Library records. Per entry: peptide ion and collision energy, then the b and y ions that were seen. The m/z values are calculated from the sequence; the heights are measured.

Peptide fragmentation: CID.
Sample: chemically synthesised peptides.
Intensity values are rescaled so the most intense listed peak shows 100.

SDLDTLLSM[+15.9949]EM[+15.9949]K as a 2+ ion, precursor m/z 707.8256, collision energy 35
MZ=294.148 ab=3 annotation=y2
MZ=316.150 ab=2 annotation=b3
MZ=423.191 ab=6 annotation=y3
MZ=431.177 ab=8 annotation=b4
MZ=532.225 ab=12 annotation=b5
MZ=570.226 ab=20 annotation=y4
MZ=606.796 ab=15 annotation=y10²⁺
MZ=645.309 ab=31 annotation=b6
MZ=657.258 ab=100 annotation=y5
MZ=664.310 ab=2 annotation=y11²⁺
MZ=758.393 ab=50 annotation=b7
MZ=770.342 ab=60 annotation=y6
MZ=845.425 ab=12 annotation=b8
MZ=883.426 ab=20 annotation=y7
MZ=984.474 ab=16 annotation=y8
MZ=992.461 ab=6 annotation=b9
MZ=1099.501 ab=11 annotation=y9
MZ=1121.503 ab=4 annotation=b10
MZ=1268.538 ab=8 annotation=b11

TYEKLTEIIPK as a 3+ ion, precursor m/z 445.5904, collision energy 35
MZ=147.113 ab=2 annotation=y1
MZ=235.670 ab=2 annotation=y4²⁺
MZ=244.166 ab=16 annotation=y2
MZ=265.118 ab=21 annotation=b2
MZ=350.716 ab=5 annotation=y6²⁺
MZ=357.250 ab=10 annotation=y3
MZ=368.697 ab=6 annotation=b6²⁺
MZ=394.161 ab=2 annotation=b3
MZ=407.258 ab=4 annotation=y7²⁺
MZ=433.219 ab=11 annotation=b7²⁺
MZ=470.334 ab=12 annotation=y4
MZ=471.305 ab=12 annotation=y8²⁺
MZ=489.761 ab=3 annotation=b8²⁺
MZ=522.256 ab=2 annotation=b4
MZ=535.826 ab=100 annotation=y9²⁺
MZ=546.303 ab=3 annotation=b9²⁺
MZ=594.829 ab=2 annotation=b10²⁺
MZ=599.376 ab=11 annotation=y5
MZ=617.358 ab=62 annotation=y10²⁺
MZ=635.340 ab=3 annotation=b5
MZ=700.424 ab=5 annotation=y6
MZ=736.388 ab=2 annotation=b6
MZ=813.508 ab=6 annotation=y7
MZ=865.430 ab=4 annotation=b7
MZ=978.514 ab=2 annotation=b8

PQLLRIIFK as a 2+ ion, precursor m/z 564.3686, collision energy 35
MZ=226.119 ab=29 annotation=b2
MZ=260.678 ab=3 annotation=y4²⁺
MZ=294.181 ab=44 annotation=y2
MZ=304.698 ab=6 annotation=b5²⁺
MZ=339.203 ab=17 annotation=b3
MZ=361.240 ab=14 annotation=b6²⁺
MZ=407.265 ab=8 annotation=y3
MZ=417.782 ab=17 annotation=b7²⁺
MZ=451.813 ab=28 annotation=y7²⁺
MZ=452.287 ab=4 annotation=b4
MZ=491.316 ab=18 annotation=b8²⁺
MZ=515.842 ab=27 annotation=y8²⁺
MZ=520.349 ab=12 annotation=y4
MZ=608.388 ab=13 annotation=b5
MZ=676.450 ab=15 annotation=y5
MZ=721.472 ab=17 annotation=b6
MZ=789.535 ab=26 annotation=y6
MZ=834.556 ab=100 annotation=b7
MZ=902.619 ab=63 annotation=y7
MZ=981.624 ab=54 annotation=b8
MZ=1030.677 ab=8 annotation=y8

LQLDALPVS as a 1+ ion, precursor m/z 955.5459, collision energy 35
MZ=302.171 ab=2 annotation=y3
MZ=415.255 ab=4 annotation=y4
MZ=470.261 ab=6 annotation=b4
MZ=541.298 ab=9 annotation=b5
MZ=601.319 ab=2 annotation=y6
MZ=654.382 ab=100 annotation=b6
MZ=714.403 ab=3 annotation=y7
MZ=751.435 ab=5 annotation=b7
MZ=842.462 ab=11 annotation=y8
MZ=850.503 ab=62 annotation=b8